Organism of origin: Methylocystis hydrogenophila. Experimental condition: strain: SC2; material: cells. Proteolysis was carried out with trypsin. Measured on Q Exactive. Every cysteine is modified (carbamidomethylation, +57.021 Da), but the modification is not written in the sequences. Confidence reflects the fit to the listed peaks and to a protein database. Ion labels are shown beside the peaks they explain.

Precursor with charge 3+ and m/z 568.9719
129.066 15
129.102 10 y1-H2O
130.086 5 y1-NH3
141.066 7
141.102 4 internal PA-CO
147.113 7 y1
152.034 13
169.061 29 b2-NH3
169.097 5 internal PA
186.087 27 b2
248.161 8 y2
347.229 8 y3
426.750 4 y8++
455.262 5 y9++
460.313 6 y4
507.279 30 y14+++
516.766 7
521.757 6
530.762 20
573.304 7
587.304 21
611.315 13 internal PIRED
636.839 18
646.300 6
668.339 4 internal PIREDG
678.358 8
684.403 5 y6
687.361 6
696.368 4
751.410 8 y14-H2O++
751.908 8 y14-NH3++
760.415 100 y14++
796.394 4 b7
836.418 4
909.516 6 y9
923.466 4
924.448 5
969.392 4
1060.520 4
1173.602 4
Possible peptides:
* GQPIREDGPASHLVTK | 0.99
Elemental formula: C73H121N23O24
Bonds covered: 8 of 15
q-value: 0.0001
Measured neutral mass: 1703.894 Da